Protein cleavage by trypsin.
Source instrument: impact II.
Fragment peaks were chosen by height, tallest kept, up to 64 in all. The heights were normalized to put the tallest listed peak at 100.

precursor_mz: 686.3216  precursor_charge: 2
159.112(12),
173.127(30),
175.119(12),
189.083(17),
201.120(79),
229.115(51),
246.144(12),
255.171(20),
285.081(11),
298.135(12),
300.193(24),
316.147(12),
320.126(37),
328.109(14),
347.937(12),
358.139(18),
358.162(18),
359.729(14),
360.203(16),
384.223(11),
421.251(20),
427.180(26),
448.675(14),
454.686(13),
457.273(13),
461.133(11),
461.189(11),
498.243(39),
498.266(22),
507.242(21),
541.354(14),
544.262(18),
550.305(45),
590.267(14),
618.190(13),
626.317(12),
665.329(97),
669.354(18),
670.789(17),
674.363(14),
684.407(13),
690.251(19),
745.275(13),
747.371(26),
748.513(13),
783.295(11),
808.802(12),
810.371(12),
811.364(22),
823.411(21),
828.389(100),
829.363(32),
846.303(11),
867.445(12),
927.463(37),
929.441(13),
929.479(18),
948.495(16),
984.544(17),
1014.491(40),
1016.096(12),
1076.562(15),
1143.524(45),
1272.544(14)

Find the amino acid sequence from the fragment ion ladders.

The precursor at m/z 686.3216 with charge 2+ has a neutral mass of 1370.629 Da.

From a start of water plus a proton (19.018), the y ions read from the C-terminal end:
y1 175.119: +156.101 = R
y3 421.251: +246.132 = a mass that would fit F + V
y4 550.305: +129.054 = E
y5 665.329: +115.024 = D
y6 828.389: +163.060 = Y
y7 927.463: +99.074 = V
y8 1014.491: +87.028 = S
y9 1143.524: +129.033 = E
Gap between the last y ion and the whole peptide (MH+): 228.11 = a mass that would fit D + L/I, or E + V, or M + P

b series, read from the N-terminus, starting from a proton (1.007):
b2 229.115: +228.108 = a mass that would fit D + L/I, or E + V, or M + P
b3 358.162: +129.047 = E
b5 544.262: +186.100 = a mass that would fit S + V

Partial sequence: [228.108 Da]ESVYDE[246.132 Da]R.

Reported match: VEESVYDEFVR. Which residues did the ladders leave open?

VE accounts for the 228.108 gap (calc. 228.111).
FV accounts for the 246.132 gap (calc. 246.137).
Peptide mass: 1370.635 Da (calculated).

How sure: near certain, 99%
Peak labels: 175.119 y1; 421.251 y3; 550.305 y4; 665.329 y5; 828.389 y6; 927.463 y7; 1014.491 y8; 1143.524 y9; 229.115 b2; 358.162 b3; 544.262 b5; 810.371 y6-H2O; 811.364 y6-NH3; 427.180 b4-H2O; 201.120 a2